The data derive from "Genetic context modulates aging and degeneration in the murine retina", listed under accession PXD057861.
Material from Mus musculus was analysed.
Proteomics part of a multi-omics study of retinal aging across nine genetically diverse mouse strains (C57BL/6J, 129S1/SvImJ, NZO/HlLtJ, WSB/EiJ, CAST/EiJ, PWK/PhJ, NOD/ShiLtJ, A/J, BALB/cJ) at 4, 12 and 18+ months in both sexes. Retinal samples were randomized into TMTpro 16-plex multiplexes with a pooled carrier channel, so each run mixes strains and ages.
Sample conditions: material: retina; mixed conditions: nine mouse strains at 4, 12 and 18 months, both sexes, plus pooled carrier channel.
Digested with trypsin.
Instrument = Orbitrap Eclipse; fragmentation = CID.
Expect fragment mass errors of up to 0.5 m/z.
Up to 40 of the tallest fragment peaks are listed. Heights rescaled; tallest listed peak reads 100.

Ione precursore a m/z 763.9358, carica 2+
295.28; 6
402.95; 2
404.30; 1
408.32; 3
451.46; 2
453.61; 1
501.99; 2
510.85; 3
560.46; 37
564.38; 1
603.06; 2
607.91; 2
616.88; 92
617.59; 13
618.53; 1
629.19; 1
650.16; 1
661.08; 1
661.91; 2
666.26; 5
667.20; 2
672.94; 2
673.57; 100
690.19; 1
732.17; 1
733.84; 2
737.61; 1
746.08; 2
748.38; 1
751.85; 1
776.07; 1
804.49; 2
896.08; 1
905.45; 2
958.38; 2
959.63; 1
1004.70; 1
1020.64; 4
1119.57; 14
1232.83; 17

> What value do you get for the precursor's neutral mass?
1525.857 Da, from (m/z − 1.00728) × 2.

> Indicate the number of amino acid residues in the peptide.
It contains 11 residues.

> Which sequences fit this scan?
(tmtpro)-VTEGLTDVILY
Confidence in the match: 99%
Other contenders: nothing close

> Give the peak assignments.
  295.28 y2
  408.32 y3
  804.49 b5
  1020.64 b7
  1119.57 b8
  1232.83 b9
  673.57 b4-H2O

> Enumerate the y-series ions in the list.
y2 and y3.

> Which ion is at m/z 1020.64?
m/z 1020.64 = b7; the first 7 residues (VTEGLTD), charge 1+.

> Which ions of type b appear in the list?
b5, b7, b8 and b9.

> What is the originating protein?
Heterogeneous nuclear ribonucleoprotein Q (Syncrip, Q7TMK9), residues 266 to 276.